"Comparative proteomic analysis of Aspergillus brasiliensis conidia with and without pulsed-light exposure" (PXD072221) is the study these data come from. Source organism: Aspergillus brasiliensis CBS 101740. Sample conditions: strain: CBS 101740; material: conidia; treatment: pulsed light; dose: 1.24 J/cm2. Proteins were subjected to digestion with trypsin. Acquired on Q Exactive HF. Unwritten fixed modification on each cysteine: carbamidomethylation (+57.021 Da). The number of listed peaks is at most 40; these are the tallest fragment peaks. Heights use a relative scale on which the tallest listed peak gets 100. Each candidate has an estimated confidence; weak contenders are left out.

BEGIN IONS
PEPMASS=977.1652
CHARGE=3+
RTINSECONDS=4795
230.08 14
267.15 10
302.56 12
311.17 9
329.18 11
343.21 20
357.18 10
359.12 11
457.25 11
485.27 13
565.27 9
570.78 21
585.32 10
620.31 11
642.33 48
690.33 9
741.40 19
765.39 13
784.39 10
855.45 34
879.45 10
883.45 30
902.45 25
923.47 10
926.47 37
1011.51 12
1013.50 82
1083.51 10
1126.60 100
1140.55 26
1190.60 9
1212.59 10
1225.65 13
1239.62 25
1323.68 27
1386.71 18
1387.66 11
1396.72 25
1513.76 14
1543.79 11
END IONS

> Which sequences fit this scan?
ADGIKPSDVQEVFFGNVLSANVGQNPAR, 0.99

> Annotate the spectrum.
329.18: a4; 343.21: y3; 357.18: b4; 457.25: y4; 485.27: b5; 570.78: b11^2; 585.32: y5; 620.31: b12^2; 642.33: y6; 741.40: y7; 784.39: b8; 855.45: y8; 883.45: b9; 902.45: b17^2; 926.47: y9; 1011.51: b10; 1013.50: y10; 1126.60: y11; 1140.55: b11; 1225.65: y12; 1239.62: b12; 1386.71: b13; 1396.72: y14; 1543.79: y15